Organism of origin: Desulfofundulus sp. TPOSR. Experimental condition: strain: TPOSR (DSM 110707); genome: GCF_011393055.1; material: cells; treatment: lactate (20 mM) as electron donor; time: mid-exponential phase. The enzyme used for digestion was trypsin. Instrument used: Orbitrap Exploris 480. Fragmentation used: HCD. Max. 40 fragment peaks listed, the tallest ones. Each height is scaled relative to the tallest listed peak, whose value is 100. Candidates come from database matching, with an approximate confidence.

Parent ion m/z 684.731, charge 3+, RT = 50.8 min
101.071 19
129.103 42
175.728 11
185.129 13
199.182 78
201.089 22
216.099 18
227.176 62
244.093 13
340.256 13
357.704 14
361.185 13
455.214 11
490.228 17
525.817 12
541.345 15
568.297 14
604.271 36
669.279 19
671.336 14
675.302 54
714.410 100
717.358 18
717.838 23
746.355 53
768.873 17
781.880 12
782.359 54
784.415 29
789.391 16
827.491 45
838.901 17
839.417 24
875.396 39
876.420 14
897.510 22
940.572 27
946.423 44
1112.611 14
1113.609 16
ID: DQKIGEILSQILPEDLLK 90%
PTMs: none
Explained intensity: 37%
Bond coverage: 7 of 17
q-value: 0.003
From protein: ATP-dependent Clp protease ATP-binding subunit ClpX (clpX, A0A1M6IYF7)
Protein positions: 272-289
Matched peaks: 714.410 is y6+, 357.704 is y6++, 827.491 is y7+, 940.572 is y8+, 244.093 is b2+, 671.336 is b6+, 784.415 is b7+, 897.510 is b8+, 1112.611 is b10+, 129.103 is y1-H2O+, 525.817 is y9-H2O++, 216.099 is a2+, 455.214 is internal LPED, 568.297 is internal PEDLL, 101.071 is immonium Q, 1113.609 is b10+ 13C